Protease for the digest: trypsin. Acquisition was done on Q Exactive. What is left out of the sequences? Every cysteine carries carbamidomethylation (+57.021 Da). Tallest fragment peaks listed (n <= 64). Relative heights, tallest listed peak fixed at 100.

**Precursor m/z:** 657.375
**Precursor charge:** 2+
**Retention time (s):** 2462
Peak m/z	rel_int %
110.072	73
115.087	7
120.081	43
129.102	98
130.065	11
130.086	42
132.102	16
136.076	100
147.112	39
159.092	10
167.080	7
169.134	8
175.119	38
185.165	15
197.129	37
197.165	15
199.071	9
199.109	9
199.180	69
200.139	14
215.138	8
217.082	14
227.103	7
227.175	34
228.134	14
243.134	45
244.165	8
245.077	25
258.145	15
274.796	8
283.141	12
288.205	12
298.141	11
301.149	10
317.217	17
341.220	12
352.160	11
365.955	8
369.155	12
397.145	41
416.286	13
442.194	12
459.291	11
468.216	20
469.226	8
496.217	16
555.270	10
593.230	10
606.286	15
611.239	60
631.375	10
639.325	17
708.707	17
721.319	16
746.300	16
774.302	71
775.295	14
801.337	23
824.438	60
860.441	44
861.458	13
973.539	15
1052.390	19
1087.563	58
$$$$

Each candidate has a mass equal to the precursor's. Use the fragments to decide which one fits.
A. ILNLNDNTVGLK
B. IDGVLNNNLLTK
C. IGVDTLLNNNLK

A fits best.

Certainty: 0.99
Peak annotations:
m/z 129.102: y1-H2O
m/z 130.086: y1-NH3
m/z 147.112: y1
m/z 199.180: a2
m/z 227.175: b2
m/z 258.145: internal-TVG
m/z 317.217: y3
m/z 341.220: b3
m/z 416.286: y4
m/z 631.375: y6
m/z 860.441: y8
m/z 973.539: y9
m/z 1087.563: y10
Looks chimeric with: SGDHVDYYDEL, 2+, precursor 656.77. Ions: y1 132.102, b4 397.145, b5 496.217, b6 611.239, b7 774.302, b9 1052.390